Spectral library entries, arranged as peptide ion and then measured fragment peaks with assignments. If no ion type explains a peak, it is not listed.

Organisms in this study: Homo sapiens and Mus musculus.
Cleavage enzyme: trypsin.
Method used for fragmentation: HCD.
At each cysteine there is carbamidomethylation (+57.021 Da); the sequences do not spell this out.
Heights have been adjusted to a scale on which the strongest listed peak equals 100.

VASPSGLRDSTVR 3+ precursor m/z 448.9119
BEGIN PEAKS
143.117=35 <a2>
157.098=11 <internal SP-28>
158.094=4 <y1-17>
159.076=8 <internal AS>
171.113=39 <b2>
175.119=30 <y1>
185.093=4 <internal SP>
258.144=7 <b3>
274.187=10 <y2>
363.200=14 <y10^3>
452.254=6 <y8^2>
462.269=10 <y4>
495.769=26 <y9^2>
535.782=10 <y10-17^2>
544.297=54 <y10^2>
579.301=6 <y11-17^2>
587.813=100 <y11^2>
614.323=16 <y12-18^2>
623.331=75 <y12^2>
END PEAKS
Probability: 0.99

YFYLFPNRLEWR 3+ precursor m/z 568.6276
BEGIN PEAKS
120.081=35 <F immonium>
136.075=97 <Y immonium>
158.092=1 <y1-17>
175.119=9 <y1>
217.133=3 <internal FP-28>
245.127=1 <internal FP>
249.159=8 <internal YL-28>
277.154=8 <internal YL>
283.144=52 <a2>
311.139=18 <b2>
361.198=23 <y2>
424.221=2 <internal FYL>
474.199=2 <b3>
477.251=6 <y7-17^2>
485.764=13 <y7^2>
559.298=25 <y8^2>
603.326=1 <y4>
610.331=1 <internal PNRLE>
615.840=31 <y9^2>
688.861=2 <y10-17^2>
697.372=100 <y10^2>
770.906=32 <y11^2>
856.441=1 <y6-17>
953.494=12 <y7-17>
970.515=3 <y7>
1100.558=5 <y8-17>
1213.646=1 <y9-17>
1214.646=1 <y9-17+i>
END PEAKS
Probability: 0.99